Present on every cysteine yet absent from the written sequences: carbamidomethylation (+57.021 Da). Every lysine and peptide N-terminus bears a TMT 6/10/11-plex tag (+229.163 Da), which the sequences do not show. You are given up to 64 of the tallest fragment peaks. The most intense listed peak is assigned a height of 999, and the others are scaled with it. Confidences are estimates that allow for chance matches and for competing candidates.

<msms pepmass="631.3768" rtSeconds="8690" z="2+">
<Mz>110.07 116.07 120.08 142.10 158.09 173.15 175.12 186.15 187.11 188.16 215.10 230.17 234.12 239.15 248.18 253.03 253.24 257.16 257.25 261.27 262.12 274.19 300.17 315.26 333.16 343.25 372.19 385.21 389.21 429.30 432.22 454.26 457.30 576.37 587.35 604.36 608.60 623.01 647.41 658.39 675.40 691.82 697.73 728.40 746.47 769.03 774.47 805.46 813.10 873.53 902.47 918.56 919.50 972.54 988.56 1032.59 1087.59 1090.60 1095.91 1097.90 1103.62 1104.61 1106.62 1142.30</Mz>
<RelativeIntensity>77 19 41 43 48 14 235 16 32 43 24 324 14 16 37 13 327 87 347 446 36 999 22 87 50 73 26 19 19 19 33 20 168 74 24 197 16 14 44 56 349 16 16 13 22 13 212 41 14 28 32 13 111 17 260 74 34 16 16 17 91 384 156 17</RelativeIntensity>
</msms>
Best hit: LNFGLALER
Match confidence: 95%
Close rivals: none
Modified residues: only the fixed ones
Protein's organism: Mytilus galloprovincialis
Measured neutral mass: 1260.739 Da
Order not shown by the fragments: G4-L5, A6-E8
Marked peaks:
y1	175.12
y6	658.39
y7	805.46
y8	919.50
b1	343.25
b2	457.30
b3	604.36
b5	774.47
y1-NH3	158.09
y8-NH3	902.47
a1	315.26
a2	429.30
a3	576.37
a5	746.47
NFGL internal	432.22
Imm-F	120.08
cleaved tag	230.17

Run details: The sample derives from Mytilus galloprovincialis. Recorded for this sample: run type: fraction series; material: gills; mixed conditions: control, solvent control (acetone) and TDCPP 10 µg/L at 7 and 28 days; extract: high pH reversed-phase peptide fraction; fraction: fraction 7. Digestion was done with trypsin. Instrument: LTQ Orbitrap Elite.